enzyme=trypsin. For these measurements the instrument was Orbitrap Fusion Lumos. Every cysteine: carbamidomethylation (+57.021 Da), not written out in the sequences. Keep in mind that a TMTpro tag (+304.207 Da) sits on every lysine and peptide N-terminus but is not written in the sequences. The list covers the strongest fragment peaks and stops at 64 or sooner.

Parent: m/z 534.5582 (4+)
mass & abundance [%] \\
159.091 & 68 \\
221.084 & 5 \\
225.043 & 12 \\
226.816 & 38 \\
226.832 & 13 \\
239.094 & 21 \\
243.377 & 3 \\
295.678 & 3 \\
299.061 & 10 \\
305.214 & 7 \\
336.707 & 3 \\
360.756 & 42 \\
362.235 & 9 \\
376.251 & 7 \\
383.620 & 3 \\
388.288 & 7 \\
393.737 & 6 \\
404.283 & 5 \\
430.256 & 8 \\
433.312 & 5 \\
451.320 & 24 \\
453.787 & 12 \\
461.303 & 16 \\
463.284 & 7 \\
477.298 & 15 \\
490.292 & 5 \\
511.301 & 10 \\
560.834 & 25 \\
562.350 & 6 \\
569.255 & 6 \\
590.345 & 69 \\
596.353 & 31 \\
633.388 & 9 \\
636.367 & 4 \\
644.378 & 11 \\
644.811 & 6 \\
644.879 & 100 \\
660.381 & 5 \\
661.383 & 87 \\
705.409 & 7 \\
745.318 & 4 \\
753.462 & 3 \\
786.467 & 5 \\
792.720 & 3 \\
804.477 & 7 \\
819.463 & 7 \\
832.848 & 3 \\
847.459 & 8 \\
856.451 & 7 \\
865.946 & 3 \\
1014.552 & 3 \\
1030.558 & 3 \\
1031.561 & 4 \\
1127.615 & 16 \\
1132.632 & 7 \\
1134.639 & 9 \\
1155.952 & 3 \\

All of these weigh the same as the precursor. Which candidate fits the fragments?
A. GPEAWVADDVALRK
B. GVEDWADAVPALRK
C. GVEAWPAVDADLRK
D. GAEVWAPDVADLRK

C. Matched b and y fragment ions: 5 for A, 5 for B, 13 for C and 9 for D.

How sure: very high
Marked peaks: {"y1": 451.320, "y3++": 360.756, "y5++": 453.787, "y6++": 511.301, "y7++": 560.834, "y8++": 596.353, "y9++": 644.879, "y9+++": 430.256, "b1": 362.235, "b2": 461.303, "b3": 590.345, "b4": 661.383, "b5": 847.459, "y9-NH3++": 636.367, "a2": 433.312, "a3": 562.350, "a4": 633.388, "a5": 819.463, "internal PAVDAD": 569.255, "immonium W": 159.091, "tag ion": 305.214}